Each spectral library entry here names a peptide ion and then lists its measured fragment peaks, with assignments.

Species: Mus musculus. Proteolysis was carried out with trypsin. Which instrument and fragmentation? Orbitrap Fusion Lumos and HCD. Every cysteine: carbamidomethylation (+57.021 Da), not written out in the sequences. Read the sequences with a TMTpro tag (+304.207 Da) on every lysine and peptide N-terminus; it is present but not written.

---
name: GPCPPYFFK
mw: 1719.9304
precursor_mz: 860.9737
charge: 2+
mz: [1567.826,1566.849,1564.675,1561.815,1490.754,1417.728,1257.587,1243.638,1222.627,1205.696,1200.686,1124.561,1123.558,1103.629,1102.627,1084.696,1059.570,1006.579,1005.574,977.492,976.493,958.514,949.502,948.500,943.492,927.573,921.634,909.524,908.527,900.589,870.479,843.493,808.554,786.470,764.513,762.442,761.501,748.442,745.460,737.516,685.420,681.351,680.911,670.330,666.911,653.315,651.434,645.424,619.320,616.389,602.390,598.389,591.326,581.375,580.393,579.388,552.319,551.816,542.855,538.353,528.856,528.311,505.247,477.250,461.324,451.320,447.325,423.434,418.299,404.780,404.282,388.287,381.211,369.262,362.236,360.243,358.176,355.263,348.256,334.240,323.224,322.241,305.215,283.143,274.104,261.124,232.177,230.170,210.025,178.267,178.257,178.166,175.156,175.119,173.149,155.081,136.076,120.081,110.071,101.071]
ab: [160,86,121,294,75,88,61,64,85,58,65,134,75,911,388,123,112,328,165,169,156,196,175,175,248,79,142,145,93,59,167,335,195,70,114,97,120,61,249,242,355,90,533,63,68,71,70,117,772,270,95,324,442,87,106,81,185,141,513,626,247,152,135,74,432,978,144,62,112,313,146,371,70,166,582,121,88,68,70,106,341,83,999,76,71,70,410,964,81,180,405,83,65,117,114,60,307,374,209,67]
assignment: [null,null,null,null,null,null,null,null,null,null,null,null,"b7",null,"y6",null,null,null,"y5","b6+i","b6",null,"a6+i","a6",null,null,null,null,"y4",null,null,null,null,null,null,null,null,null,"y3",null,null,null,null,null,null,null,null,null,"b3",null,null,"y2","a3",null,null,null,"y6^2+i","y6^2",null,null,null,null,"internal-PPYF",null,null,"y1",null,null,null,null,null,null,null,null,"b1",null,"internal-PPY",null,null,"a1",null,null,"intact tag",null,null,null,null,null,null,null,null,null,null,null,null,null,"Y immonium","F immonium",null,null]
P(correct): 99%

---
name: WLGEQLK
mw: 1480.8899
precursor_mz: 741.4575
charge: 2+
mz: [1327.780,1324.775,1321.773,1307.769,1252.741,1050.037,1031.582,1018.500,991.612,918.505,878.526,842.404,814.411,806.405,805.404,790.444,695.338,692.467,686.678,662.325,661.403,619.339,606.880,604.379,604.328,594.659,576.384,564.407,551.304,535.305,508.640,503.252,491.295,465.245,463.302,458.239,451.321,415.038,406.261,404.284,388.287,374.208,359.029,355.071,350.137,344.978,341.018,328.115,323.225,305.215,304.230,299.062,293.114,285.010,284.161,281.052,265.119,259.504,256.217,255.078,253.683,249.331,248.193,239.095,235.722,235.119,232.177,230.170,229.120,225.043,221.084,220.310,213.627,213.088,211.144,210.025,209.657,193.072,185.093,183.627,183.150,182.081,178.264,178.254,176.462,175.119,173.192,171.112,167.056,163.174,159.093,149.045,140.741,136.076,124.087,120.081,113.850,110.071,102.055,101.071]
ab: [371,501,300,111,133,77,232,154,317,348,293,384,145,135,111,188,545,138,89,115,105,98,81,267,279,88,80,412,97,163,78,74,668,257,164,120,881,192,147,123,345,256,441,72,150,117,86,78,444,693,67,649,353,94,60,87,240,61,67,65,73,73,74,86,69,116,143,680,76,107,80,60,64,70,651,205,64,81,85,60,729,76,999,232,54,158,59,59,176,54,62,202,61,533,89,698,53,477,84,55]
assignment: [null,null,null,null,null,null,"b6",null,"y6","b5","y5",null,null,null,null,"b4",null,"y3",null,null,"b3",null,null,"b2",null,null,"a2","y2",null,null,null,null,"b1",null,"a1",null,"y1",null,null,null,null,null,null,null,null,null,null,null,null,"intact tag",null,null,null,null,null,null,null,null,null,null,null,null,null,null,null,null,null,null,null,null,null,null,null,null,null,null,null,null,null,null,null,null,null,null,null,null,null,null,null,null,"W immonium",null,null,null,null,null,null,null,"E immonium","Q immonium"]
P(correct): 99%

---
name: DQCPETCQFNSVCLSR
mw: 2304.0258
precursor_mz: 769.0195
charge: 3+
mz: [1372.610,1371.614,1356.601,1320.917,1270.568,1219.938,1195.505,1110.537,1093.515,1066.554,1035.475,1017.464,1016.469,982.477,965.452,934.429,906.433,835.411,818.384,735.822,721.367,708.332,708.261,707.328,691.307,687.113,680.337,634.334,617.323,552.311,548.300,535.267,530.884,520.305,518.240,467.716,459.510,451.319,437.266,422.111,420.242,390.145,375.235,354.670,331.139,328.150,323.224,310.140,305.215,300.156,289.097,284.318,284.124,283.168,282.144,279.113,274.654,265.647,262.151,262.118,262.086,256.128,246.127,245.124,230.170,230.130,227.103,210.026,199.107,184.071,178.258,178.065,178.053,175.119,158.092,148.800,121.841,120.081,119.081,116.016,108.971,106.257,103.729,103.148,101.071,100.852]
ab: [107,63,30,27,165,33,47,228,92,35,128,60,31,356,77,212,46,409,79,27,235,999,37,34,57,31,338,131,157,28,431,290,26,45,78,36,30,54,49,29,314,41,94,126,32,111,118,181,87,45,92,30,45,118,43,35,35,28,162,24,60,27,42,35,85,29,277,163,105,27,175,62,25,154,27,22,20,71,49,19,16,15,13,14,43,19]
assignment: [null,"y11",null,null,"y10",null,"b7","y9","y9-NH3",null,"b6","b6-H2O",null,"y8","y8-NH3","b5","a5","y7","y7-NH3",null,"y6","b3",null,null,"b3-NH3",null,"a3","y5",null,null,"b2","y4",null,"a2","y4-NH3",null,null,null,null,null,"b1","internal-TCQ","y3",null,null,"internal-PET",null,"internal-PET-H2O","intact tag",null,"internal-QC",null,null,null,null,null,null,null,"y2","internal-FN","internal-TC",null,null,"y2-NH3",null,null,"internal-PE",null,"internal-PE-CO",null,null,null,null,"y1","y1-NH3",null,null,"F immonium",null,null,null,null,null,null,"Q immonium",null]
P(correct): 99%

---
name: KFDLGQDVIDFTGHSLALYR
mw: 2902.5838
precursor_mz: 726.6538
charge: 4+
mz: [1606.830,1584.869,1582.857,1392.729,1295.686,1279.645,1262.626,1261.630,1257.695,1256.682,1255.689,1164.618,1023.065,1017.549,1014.055,999.535,994.555,944.026,930.034,916.501,916.164,915.490,910.494,870.497,869.991,861.986,859.481,843.498,842.482,841.475,818.452,812.984,789.098,757.067,756.441,755.943,751.072,748.079,742.444,742.075,722.420,722.152,718.736,706.907,706.406,704.412,698.395,697.898,696.870,649.393,640.327,635.390,628.341,593.877,585.364,582.813,573.808,556.853,556.352,522.305,509.779,509.280,500.310,500.276,499.810,471.606,465.603,458.755,451.321,451.267,442.797,441.237,430.244,421.238,414.199,390.577,388.288,369.262,338.183,328.188,321.156,305.214,301.115,284.088,263.103,244.093,235.108,230.171,229.119,225.098,201.124,195.088,187.108,186.087,178.260,175.119,167.093,136.076,120.081,110.071]
ab: [23,21,21,99,16,243,23,21,39,37,30,122,23,230,22,18,22,35,19,357,31,24,15,321,31,17,135,26,23,16,23,70,27,40,342,34,19,22,41,16,401,20,20,999,68,16,31,17,16,129,30,131,29,20,124,70,20,276,20,108,28,27,360,19,40,34,17,37,17,41,38,27,111,59,18,20,20,51,43,16,31,20,47,40,19,29,23,43,25,18,24,40,20,20,101,92,33,31,143,151]
assignment: ["y14",null,null,"y12",null,"y11","y11-NH3","y11-H2O",null,null,null,"y10","b13^2","y9","b13-H2O^2","y9-H2O","b12^2","b11^2",null,"y8",null,null,"b19^3","b10^2",null,"b10-NH3^2","y7",null,null,"y7-H2O","b17^3","b9^2",null,null,"b8^2",null,null,null,null,null,"y6","precursor-H2O^4",null,"b7^2",null,"y6-H2O","b7-NH3^2","b7-H2O^2","y12^2","b6^2","y11^2","y5",null,null,"b5^2","y10^2","y10-H2O^2","b4^2",null,"y4","y9^2+i","y9^2","b3^2","y9-H2O^2",null,null,null,"y8^2",null,"y3","b2^2",null,"y7^2","y7-H2O^2","internal-DLGQ",null,null,"b1^2","y2","internal-DVI","y2-NH3","intact tag","internal-GQD",null,"internal-FD","internal-QD","internal-FD-CO",null,"internal-DL","internal-HS","internal-SL","internal-GH",null,"internal-GQ",null,"y1","internal-GH-CO","Y immonium","F immonium","H immonium"]
P(correct): 99%

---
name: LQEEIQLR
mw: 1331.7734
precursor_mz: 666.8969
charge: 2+
mz: [1207.663,1204.656,1203.655,1202.659,1201.645,1178.665,1176.661,1175.658,1172.648,1158.635,1157.636,1155.626,1103.621,1085.595,1045.588,1028.579,1017.593,960.644,921.083,917.528,915.492,898.467,897.480,889.544,882.524,881.524,804.444,791.501,787.431,776.449,764.517,763.505,761.413,729.453,675.402,674.431,672.399,658.390,651.439,648.327,647.408,622.863,618.389,606.345,581.363,572.849,564.408,546.358,538.354,533.309,529.347,519.829,505.830,500.232,482.227,451.321,418.299,416.262,402.726,399.236,390.304,388.289,387.151,382.208,381.228,376.251,371.193,365.221,360.757,359.029,338.183,323.226,305.215,294.182,288.203,271.177,271.140,259.093,258.109,242.150,241.082,240.135,235.120,232.177,230.171,214.155,207.125,197.129,178.266,178.256,175.157,175.119,158.093,156.113,136.076,120.081,115.087,110.072,102.055,101.071]
ab: [16,72,68,17,17,418,999,961,190,147,59,30,119,39,80,51,17,51,43,111,108,24,21,21,26,21,253,71,57,29,21,18,23,24,111,20,36,163,27,21,23,27,17,19,114,22,55,77,37,85,190,22,17,21,16,97,190,40,19,30,87,54,46,29,19,22,16,21,36,33,32,57,153,17,44,45,18,16,25,38,17,24,18,23,164,17,19,27,22,45,19,238,56,17,21,18,25,57,23,47]
assignment: [null,null,null,null,null,null,null,null,null,null,null,null,null,null,"b6",null,"a6",null,null,"b5","y7","y7-NH3","y7-H2O",null,null,null,"b4",null,"y6","a4",null,null,null,null,"b3",null,null,"y5",null,null,"a3",null,null,null,null,null,null,"b2",null,null,"y4",null,null,null,null,null,"b1","y3",null,"y3-NH3","a1",null,"internal-QEE",null,null,null,"internal-EIQ",null,null,null,null,null,"intact tag",null,"y2","y2-NH3",null,null,null,null,null,null,null,null,null,null,null,null,null,null,null,"y1","y1-NH3",null,null,null,null,null,"E immonium","Q immonium"]
P(correct): 99%